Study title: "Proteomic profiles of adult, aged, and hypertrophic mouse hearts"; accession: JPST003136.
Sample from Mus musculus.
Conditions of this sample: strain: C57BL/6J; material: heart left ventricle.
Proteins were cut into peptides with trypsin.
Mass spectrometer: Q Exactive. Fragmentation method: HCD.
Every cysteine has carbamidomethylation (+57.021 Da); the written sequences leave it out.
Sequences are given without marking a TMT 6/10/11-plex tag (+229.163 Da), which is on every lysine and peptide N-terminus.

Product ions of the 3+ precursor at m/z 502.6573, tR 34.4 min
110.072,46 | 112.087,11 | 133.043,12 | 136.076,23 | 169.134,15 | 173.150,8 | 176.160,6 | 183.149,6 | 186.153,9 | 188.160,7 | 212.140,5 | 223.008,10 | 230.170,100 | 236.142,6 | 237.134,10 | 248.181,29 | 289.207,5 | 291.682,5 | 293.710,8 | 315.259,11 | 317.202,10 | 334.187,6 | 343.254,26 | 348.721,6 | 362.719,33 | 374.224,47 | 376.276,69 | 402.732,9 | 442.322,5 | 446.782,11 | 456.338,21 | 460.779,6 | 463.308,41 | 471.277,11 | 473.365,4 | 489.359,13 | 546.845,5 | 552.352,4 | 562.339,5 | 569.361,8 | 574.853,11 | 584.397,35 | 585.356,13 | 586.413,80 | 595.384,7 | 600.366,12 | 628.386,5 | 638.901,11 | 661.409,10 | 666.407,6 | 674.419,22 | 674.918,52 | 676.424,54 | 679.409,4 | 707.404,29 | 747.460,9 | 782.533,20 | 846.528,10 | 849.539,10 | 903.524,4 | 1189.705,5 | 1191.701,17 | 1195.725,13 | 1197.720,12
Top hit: SGPPRPVPLK
Estimated confidence: firm
Elemental formula: C64[13C]8H122N16[15N]2O16; Precursor error: +0.4 ppm; Bonds covered: 7 of 9; Protein: NADP-dependent malic enzyme, mitochondrial (Me3, Q8BMF3); Residues: 38-47; Neutral mass: 1504.950 Da
What each peak is:
  112.087 R-NH3 immonium
  230.170 tag ion
  289.207 a(1)
  293.710 y(3)++
  317.202 b(1)
  362.719 b(5)++
  374.224 b(2)
  376.276 y(1)
  402.732 b(6)-NH3++
  460.779 b(7)++
  471.277 b(3)
  489.359 y(2)
  586.413 y(3)
  595.384 y(9)++
  707.404 b(5)-NH3
  782.533 y(5)
  903.524 b(7)-NH3